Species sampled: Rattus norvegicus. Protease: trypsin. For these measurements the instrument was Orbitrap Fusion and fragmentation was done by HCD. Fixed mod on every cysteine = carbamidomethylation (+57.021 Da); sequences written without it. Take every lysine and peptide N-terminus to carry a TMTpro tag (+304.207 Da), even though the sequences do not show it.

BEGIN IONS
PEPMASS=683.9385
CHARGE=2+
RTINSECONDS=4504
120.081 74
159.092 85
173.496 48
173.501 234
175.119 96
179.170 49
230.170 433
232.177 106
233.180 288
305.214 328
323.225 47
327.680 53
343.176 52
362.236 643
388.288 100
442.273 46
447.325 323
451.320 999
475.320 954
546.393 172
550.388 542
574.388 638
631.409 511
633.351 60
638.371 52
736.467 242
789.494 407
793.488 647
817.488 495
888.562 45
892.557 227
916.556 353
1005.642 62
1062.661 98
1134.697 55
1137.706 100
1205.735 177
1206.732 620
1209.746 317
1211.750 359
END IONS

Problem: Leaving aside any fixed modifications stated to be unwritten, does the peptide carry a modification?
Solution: Negative.

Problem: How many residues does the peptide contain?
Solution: Residues: 7.

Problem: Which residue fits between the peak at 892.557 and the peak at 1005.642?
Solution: The observed gap, 113.085, agrees with the residue mass of leucine or isoleucine (L/I), 113.084.

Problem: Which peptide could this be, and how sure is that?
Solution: GLVGWVK
Chance of being right: 99%

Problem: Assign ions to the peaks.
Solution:
m/z 159.09: Imm-W
m/z 305.21: cleaved tag
m/z 343.18: int. VGW
m/z 362.24: b1
m/z 447.33: a2
m/z 451.32: y1
m/z 475.32: b2
m/z 546.39: a3
m/z 550.39: y2
m/z 574.39: b3
m/z 631.41: b4
m/z 736.47: y3
m/z 789.49: a5
m/z 793.49: y4
m/z 817.49: b5
m/z 888.56: a6
m/z 892.56: y5
m/z 916.56: b6
m/z 1005.64: y6